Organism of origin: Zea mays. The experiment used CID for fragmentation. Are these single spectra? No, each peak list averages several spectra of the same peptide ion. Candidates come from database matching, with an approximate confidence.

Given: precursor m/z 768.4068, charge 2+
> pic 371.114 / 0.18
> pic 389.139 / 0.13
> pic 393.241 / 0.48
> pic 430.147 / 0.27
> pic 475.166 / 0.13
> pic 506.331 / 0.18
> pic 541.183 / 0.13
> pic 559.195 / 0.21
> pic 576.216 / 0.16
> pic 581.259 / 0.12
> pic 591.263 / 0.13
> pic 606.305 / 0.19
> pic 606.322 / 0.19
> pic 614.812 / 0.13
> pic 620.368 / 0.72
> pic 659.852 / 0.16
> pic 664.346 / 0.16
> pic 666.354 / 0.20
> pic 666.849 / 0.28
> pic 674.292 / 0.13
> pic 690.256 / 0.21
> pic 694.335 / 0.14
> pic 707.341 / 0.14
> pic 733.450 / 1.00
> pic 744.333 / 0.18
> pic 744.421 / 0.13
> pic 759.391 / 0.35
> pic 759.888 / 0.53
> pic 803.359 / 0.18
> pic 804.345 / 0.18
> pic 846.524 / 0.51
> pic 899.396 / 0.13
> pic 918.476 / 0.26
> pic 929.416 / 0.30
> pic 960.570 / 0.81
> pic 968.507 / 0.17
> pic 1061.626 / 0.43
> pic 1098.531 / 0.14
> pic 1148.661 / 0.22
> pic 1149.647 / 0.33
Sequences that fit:
1. ADSNSTNLINIFVK (confidence 0.99)
Theoretical neutral mass: 1534.7991 Da; Matched intensity: 65%; Backbone bonds with an ion: 8 of 13
Ion assignments: 393.241 = y_3+, 506.331 = y_4+, 620.368 = y_5+, 733.450 = y_6+, 846.524 = y_7+, 960.570 = y_8+, 1061.626 = y_9+, 1148.661 = y_10+, 475.166 = b_5+, 576.216 = b_6+, 690.256 = b_7+, 803.359 = b_8+, 666.354 = y_12-H2O++, 666.849 = y_12-NH3++, 371.114 = b_4-NH3+, 559.195 = b_6-NH3+, 899.396 = b_9-NH3+, 759.391 = p-H2O++, 759.888 = p-NH3++